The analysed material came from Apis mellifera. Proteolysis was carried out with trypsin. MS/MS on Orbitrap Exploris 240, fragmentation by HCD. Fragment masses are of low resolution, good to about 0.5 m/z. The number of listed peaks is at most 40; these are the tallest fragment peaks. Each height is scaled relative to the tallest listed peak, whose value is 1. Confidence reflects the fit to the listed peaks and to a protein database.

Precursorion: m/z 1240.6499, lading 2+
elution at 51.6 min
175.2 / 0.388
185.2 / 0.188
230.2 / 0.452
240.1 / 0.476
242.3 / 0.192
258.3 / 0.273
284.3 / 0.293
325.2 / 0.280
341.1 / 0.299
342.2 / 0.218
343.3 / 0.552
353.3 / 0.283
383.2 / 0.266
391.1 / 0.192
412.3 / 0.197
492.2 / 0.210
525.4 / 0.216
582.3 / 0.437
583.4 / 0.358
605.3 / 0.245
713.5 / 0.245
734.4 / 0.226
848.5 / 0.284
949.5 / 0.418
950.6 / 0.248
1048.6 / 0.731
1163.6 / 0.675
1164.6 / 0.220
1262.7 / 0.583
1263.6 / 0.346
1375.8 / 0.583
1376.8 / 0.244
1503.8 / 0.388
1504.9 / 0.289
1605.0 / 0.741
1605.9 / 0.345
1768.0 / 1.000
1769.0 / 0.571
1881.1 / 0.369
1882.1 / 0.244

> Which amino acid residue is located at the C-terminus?
Arginine (R)

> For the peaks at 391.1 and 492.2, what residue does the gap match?
The residue matching the gap of 101.1 is threonine (T), residue mass 101.0.

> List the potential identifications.
GLSLTQIYTQLVDVTNELTSER
P(correct): 0.99

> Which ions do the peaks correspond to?
  175.2 y1
  230.2 a3
  258.3 b3
  343.3 a4
  353.3 b4-H2O
  391.1 y3
  492.2 y4
  605.3 y5
  713.5 b7
  734.4 y6
  848.5 y7
  949.5 y8
  950.6 y8 M+1
  1048.6 y9
  1163.6 y10
  1164.6 y10 M+1
  1262.7 y11
  1263.6 y11 M+1
  1375.8 y12
  1376.8 y12 M+1
  1503.8 y13
  1504.9 y13 M+1
  1605.0 y14
  1605.9 y14 M+1
  1768.0 y15
  1769.0 y15 M+1
  1881.1 y16
  1882.1 y16 M+1

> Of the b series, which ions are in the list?
b3 and b7.